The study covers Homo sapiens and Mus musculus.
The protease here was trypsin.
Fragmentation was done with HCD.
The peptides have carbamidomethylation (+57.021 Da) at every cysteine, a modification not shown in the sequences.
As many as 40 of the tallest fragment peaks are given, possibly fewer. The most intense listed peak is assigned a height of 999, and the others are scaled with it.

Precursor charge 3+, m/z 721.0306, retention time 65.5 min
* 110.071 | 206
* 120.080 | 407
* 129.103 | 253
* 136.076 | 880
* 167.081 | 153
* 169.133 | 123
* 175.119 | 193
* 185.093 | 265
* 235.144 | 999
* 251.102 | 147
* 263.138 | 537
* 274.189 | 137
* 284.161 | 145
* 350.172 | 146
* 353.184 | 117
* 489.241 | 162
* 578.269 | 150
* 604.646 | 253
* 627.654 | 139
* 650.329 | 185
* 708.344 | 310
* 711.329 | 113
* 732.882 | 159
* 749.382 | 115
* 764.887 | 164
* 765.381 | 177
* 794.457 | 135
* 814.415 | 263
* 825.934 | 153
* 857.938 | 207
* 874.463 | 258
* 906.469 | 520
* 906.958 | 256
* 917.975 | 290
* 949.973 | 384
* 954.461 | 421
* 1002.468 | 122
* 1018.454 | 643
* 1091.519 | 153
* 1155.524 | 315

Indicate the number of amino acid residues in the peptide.
It contains 20 residues.

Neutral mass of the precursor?
Using (m/z − 1.00728) × 3, the mass is 2160.070 Da.

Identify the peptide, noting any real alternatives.
VYSPSVLFLHPDM(ox)GIGGAER
How sure: 0.99

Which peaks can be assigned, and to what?
imm(H) at 110.071, imm(F) at 120.080, imm(Y) at 136.076, int(SP-H2O) at 167.081, y1 at 175.119, int(SP) at 185.093, a2 at 235.144, int(YS) at 251.102, b2 at 263.138, int(PSV) at 284.161, b3 at 350.172, y5 at 489.241, y11++ at 578.269, y17+++ at 604.646, y13++ at 708.344, y14-CH4SO++ at 732.882, y14++ at 764.887, y15++ at 814.415, y16-CH4SO++ at 825.934, y16++ at 857.938, y17-CH4SO++ at 874.463, y17++ at 906.469, y18-CH4SO++ at 917.975, y18++ at 949.973, y10-CH4SO at 954.461, y10 at 1018.454, y11-CH4SO at 1091.519, y11 at 1155.524